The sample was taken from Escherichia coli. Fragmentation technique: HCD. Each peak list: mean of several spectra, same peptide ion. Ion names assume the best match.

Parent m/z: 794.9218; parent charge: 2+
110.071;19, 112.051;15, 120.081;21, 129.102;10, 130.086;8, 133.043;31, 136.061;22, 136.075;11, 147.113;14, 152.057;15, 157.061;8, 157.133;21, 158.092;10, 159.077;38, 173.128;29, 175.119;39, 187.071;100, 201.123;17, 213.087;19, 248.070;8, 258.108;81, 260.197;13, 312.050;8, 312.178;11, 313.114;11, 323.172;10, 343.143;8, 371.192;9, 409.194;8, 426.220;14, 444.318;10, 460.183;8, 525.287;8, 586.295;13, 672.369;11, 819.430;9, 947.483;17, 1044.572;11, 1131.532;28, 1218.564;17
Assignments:
y(1)	147.113
y(2)	260.197
y(4)	444.318
y(10)	1044.572
y(1)-H2O	129.102
y(1)-NH3	130.086
a(2)	157.133
imm(C(cam))	133.043
Call: LAC(cam)SINDNSGIAIIK (probable)
Calculated mass: 1587.8290 Da; Share of listed intensity explained: 16%